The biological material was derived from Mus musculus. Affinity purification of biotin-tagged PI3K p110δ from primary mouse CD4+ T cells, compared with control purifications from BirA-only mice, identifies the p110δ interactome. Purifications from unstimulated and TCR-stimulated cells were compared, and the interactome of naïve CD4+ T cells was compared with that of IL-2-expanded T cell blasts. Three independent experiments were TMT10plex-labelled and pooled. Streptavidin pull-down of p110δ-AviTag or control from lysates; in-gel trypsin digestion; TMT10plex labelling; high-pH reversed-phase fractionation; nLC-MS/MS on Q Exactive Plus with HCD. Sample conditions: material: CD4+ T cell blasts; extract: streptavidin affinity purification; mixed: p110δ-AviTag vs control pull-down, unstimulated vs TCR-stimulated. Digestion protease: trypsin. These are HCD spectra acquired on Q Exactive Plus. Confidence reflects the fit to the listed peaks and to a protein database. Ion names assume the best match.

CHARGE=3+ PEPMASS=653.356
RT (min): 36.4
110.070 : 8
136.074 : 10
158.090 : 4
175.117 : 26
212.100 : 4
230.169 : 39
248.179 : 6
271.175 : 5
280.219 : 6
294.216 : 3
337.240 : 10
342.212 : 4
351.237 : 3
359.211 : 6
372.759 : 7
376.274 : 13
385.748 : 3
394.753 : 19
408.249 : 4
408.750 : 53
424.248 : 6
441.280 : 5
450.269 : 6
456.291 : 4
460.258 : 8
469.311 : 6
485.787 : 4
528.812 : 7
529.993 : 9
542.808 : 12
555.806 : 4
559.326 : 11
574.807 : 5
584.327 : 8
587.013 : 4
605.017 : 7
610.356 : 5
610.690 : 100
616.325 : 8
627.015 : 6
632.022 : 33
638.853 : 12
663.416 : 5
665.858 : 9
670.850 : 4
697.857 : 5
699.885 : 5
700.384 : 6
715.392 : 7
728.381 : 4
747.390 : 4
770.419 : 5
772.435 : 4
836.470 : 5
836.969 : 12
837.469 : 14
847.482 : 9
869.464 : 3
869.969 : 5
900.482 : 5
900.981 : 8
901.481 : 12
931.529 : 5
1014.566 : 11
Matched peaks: y(1)+ 175.117, y(5)+ 663.416, b(1)++ 294.216, b(2)++ 351.237, b(3)++ 408.750, b(6)++ 574.807, y(1)-NH3+ 158.090, y(2)-NH3+ 271.175, y(8)-CH4SO+ 931.529, precursor-CH4SO+++ 632.022, Imm-Y 136.074, cleaved tag 230.169
Leading candidate: [TMT6plex]-K[TMT6plex]NDM[Oxidation]ANM[Oxidation]YVLLR (prob. 99%)
Mods: a TMT 6/10/11-plex tag on the N-terminus, a TMT 6/10/11-plex tag on K1, oxidation on M4 and oxidation on M7 | Monoisotopic mass: 1957.0531 Da | Share of listed intensity explained: 29% | Protein: Cullin-2 (Cul2, Q9D4H8) | Location: 291-302 | Species: Mus musculus | Order not fixed by the main ion series: M4-N6, Y8-L11